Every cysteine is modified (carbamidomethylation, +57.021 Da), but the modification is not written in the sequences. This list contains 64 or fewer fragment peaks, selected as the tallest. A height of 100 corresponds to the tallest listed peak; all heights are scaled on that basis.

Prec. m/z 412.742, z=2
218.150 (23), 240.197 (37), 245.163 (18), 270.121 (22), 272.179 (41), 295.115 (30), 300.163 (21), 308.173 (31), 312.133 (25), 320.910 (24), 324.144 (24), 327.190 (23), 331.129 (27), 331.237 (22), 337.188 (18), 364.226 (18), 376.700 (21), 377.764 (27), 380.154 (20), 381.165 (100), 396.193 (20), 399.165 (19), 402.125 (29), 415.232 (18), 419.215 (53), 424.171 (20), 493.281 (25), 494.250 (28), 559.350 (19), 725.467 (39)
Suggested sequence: HWIGLAK
Confidence: 90%
Monoisotopic mass: 823.4705 Da | Backbone bonds with an ion: 3 of 6 | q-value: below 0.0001 | Residues the ladder does not order: H1-W2, I3-G4, A6-K7
Marked peaks: y_2 = 218.150, y_3 = 331.237, b_2 = 324.144, b_4 = 494.250, b_3-H2O = 419.215

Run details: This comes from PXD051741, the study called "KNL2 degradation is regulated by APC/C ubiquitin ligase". Species of origin: Arabidopsis thaliana. Conditions of this sample: extract: IgG bead affinity purification, in-gel tryptic digest. The protein sample was treated with trypsin for digestion. The instrument was maXis.